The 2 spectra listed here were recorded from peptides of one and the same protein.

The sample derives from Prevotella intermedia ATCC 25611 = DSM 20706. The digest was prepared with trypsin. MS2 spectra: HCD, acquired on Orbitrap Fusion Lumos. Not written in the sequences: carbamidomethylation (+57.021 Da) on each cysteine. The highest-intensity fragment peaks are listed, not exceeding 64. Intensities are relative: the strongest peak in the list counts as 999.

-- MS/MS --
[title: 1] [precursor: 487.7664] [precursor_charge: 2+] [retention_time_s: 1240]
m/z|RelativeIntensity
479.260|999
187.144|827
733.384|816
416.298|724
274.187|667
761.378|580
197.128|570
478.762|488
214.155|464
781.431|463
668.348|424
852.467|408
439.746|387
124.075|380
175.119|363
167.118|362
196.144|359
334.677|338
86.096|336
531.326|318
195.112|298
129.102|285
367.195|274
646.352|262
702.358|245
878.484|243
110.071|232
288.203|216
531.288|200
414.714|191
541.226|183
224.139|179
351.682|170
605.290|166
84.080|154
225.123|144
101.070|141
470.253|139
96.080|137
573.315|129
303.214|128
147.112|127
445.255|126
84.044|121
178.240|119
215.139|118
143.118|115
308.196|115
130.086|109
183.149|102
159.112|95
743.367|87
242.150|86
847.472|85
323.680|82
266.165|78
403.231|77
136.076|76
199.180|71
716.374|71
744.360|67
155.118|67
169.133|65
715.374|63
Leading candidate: QLSDDIRK
How sure: 99%
Alternative assignments: nothing close
Fragment annotation:
147.112  y1
303.214  y2
416.298  y3
531.326  y4
266.165  y4++
646.352  y5
323.680  y5++
733.384  y6
367.195  y6++
242.150  b2
414.714  b7++
129.102  y1-H2O
130.086  y1-NH3
715.374  y6-H2O
224.139  b2-H2O
225.123  b2-NH3
541.226  b5-H2O
101.070  a1
214.155  a2
478.762  precursor-H2O++
84.044  imm Q-NH3
84.080  imm K-NH3
86.096  imm L/I

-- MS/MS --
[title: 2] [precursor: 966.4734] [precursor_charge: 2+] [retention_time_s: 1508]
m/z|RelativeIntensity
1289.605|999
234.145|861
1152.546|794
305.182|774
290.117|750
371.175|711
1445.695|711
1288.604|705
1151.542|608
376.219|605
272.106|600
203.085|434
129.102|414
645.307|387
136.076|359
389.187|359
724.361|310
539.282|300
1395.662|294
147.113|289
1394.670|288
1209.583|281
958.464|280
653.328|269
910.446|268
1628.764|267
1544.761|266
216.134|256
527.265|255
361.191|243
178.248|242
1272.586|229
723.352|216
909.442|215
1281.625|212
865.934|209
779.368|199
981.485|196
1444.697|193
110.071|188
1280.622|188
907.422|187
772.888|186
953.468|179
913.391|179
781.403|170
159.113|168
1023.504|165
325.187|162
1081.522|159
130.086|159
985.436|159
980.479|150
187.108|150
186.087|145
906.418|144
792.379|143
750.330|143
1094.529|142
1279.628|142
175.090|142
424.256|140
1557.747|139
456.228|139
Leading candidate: MASVVGVHGNAGQANYAASK
How sure: 99%
Alternative assignments: nothing close
Fragment annotation:
147.113  y1
234.145  y2
305.182  y3
376.219  y4
539.282  y5
653.328  y6
724.361  y7
909.442  y9
980.479  y10
1094.529  y11
1151.542  y12
1288.604  y13
1444.697  y15
203.085  b2
290.117  b3
389.187  b4
781.403  b8
1023.504  b11
1279.628  b14
129.102  y1-H2O
130.086  y1-NH3
216.134  y2-H2O
272.106  b3-H2O
371.175  b4-H2O
527.265  b6-H2O
175.090  a2
361.191  a4
159.113  internal SV-CO
186.087  internal NA
187.108  internal SV
110.071  imm H
136.076  imm Y
1152.546  y12 iso1
1280.622  b14 iso1
1281.625  b14 iso2
1289.605  y13 iso1

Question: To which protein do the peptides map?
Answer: 3-oxoacyl-[acyl-carrier-protein] reductase (fabG, A0A2M8M3H7).

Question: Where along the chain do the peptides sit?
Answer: MASVVGVHGNAGQANYAASK (141-160), QLSDDIRK (196-203).

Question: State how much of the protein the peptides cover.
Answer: The covered part amounts to 28 of 248 residues (11%).